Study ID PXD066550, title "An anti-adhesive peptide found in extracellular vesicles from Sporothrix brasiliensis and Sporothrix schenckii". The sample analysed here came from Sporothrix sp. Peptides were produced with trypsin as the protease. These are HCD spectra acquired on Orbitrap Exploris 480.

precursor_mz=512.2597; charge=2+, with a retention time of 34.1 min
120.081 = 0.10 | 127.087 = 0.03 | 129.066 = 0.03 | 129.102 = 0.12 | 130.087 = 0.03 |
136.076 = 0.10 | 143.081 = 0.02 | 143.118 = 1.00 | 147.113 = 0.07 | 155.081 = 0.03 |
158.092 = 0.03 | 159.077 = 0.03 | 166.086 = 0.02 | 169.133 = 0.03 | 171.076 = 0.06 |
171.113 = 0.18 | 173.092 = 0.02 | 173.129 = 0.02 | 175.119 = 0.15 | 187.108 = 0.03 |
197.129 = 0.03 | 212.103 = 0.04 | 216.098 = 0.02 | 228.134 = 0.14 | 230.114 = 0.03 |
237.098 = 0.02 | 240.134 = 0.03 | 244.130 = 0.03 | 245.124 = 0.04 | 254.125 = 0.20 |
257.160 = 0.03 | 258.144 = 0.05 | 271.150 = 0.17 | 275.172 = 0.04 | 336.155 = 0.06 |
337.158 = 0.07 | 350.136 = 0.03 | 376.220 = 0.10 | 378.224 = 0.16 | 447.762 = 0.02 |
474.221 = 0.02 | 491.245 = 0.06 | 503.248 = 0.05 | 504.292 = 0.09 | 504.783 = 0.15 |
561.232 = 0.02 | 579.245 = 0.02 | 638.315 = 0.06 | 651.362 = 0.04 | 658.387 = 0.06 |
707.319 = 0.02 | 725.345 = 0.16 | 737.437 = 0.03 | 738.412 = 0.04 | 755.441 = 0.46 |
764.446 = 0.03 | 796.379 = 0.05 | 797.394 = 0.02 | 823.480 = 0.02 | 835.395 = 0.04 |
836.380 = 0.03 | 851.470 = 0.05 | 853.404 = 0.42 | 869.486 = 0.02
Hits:
- GIGASFDTQK, probability 99%
Modifications: none; Molecular formula: C44H70N12O16; Precursor error: +1.5 ppm; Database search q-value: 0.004; Precursor neutral mass: 1022.505 Da; Peptide ends: one end was not made by the enzyme; Order not fixed by the main ion series: G1-I2
Interpreted peaks: 120.081 -> imm(F); 129.066 -> internal GA; 129.102 -> y1-18; 130.087 -> y1-17; 143.118 -> a2; 147.113 -> y1; 159.077 -> internal AS; 171.113 -> b2; 212.103 -> internal TQ-18; 216.098 -> internal GAS; 228.134 -> b3; 230.114 -> internal TQ; 257.160 -> y2-18; 258.144 -> y2-17; 275.172 -> y2; 350.136 -> internal SFD; 376.220 -> y3; 474.221 -> y4-17; 491.245 -> y4; 503.248 -> precursor-18^2+; 638.315 -> y5; 725.345 -> y6; 796.379 -> y7; 835.395 -> y8-18; 836.380 -> y8-17; 853.404 -> y8